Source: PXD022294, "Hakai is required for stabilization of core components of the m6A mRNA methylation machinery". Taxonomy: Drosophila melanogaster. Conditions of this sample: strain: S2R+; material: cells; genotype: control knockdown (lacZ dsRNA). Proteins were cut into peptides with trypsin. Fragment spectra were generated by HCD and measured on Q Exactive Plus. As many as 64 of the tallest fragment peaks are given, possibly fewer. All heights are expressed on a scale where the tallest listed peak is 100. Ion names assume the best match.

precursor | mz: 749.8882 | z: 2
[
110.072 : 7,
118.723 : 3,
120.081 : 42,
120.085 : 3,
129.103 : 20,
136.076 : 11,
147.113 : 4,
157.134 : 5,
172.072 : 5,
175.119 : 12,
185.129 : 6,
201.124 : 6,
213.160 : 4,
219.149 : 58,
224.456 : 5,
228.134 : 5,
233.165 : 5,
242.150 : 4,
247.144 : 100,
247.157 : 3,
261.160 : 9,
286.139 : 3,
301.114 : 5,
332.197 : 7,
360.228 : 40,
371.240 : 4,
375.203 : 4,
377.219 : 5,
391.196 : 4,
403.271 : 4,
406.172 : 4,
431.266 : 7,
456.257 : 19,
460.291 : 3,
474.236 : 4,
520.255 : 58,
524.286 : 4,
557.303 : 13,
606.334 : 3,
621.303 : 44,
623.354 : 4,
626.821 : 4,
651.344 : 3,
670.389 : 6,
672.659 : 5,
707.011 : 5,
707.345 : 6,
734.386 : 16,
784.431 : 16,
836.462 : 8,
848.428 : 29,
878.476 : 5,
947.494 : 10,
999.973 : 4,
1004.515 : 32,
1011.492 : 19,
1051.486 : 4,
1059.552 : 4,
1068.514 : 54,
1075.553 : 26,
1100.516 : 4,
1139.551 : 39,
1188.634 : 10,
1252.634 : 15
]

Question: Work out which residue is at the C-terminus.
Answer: Arginine, i.e. R.

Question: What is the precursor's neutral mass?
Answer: 1497.762 Da, which is the difference m/z − 1.00728 multiplied by 2.

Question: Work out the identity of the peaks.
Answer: [(175.119, "y1"), (520.255, "y4"), (621.303, "y5"), (734.386, "y6"), (848.428, "y7"), (1011.492, "y8"), (1068.514, "y9"), (1139.551, "y10"), (1252.634, "y11"), (626.821, "y11^2"), (247.144, "b2"), (360.228, "b3"), (431.266, "b4"), (651.344, "b6"), (878.476, "b8"), (406.172, "y3-NH3"), (456.257, "y4-CH4SO"), (557.303, "y5-CH4SO"), (670.389, "y6-CH4SO"), (784.431, "y7-CH4SO"), (947.494, "y8-CH4SO"), (1004.515, "y9-CH4SO"), (1051.486, "y9-NH3"), (1075.553, "y10-CH4SO"), (1188.634, "y11-CH4SO"), (1059.552, "b10-NH3"), (219.149, "a2"), (403.271, "a4"), (623.354, "a6"), (157.134, "internal-LA-CO"), (185.129, "internal-LA"), (228.134, "internal-NL"), (233.165, "internal-FL-CO"), (242.150, "internal-LAG"), (261.160, "internal-FL"), (332.197, "internal-FLA"), (391.196, "internal-YNL"), (120.081, "immonium F"), (136.076, "immonium Y")]

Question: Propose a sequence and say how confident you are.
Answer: VFLAGYNLTPTM(+15.99)R
Confidence: 99%

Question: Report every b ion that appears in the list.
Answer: b2, b3, b4, b6 and b8.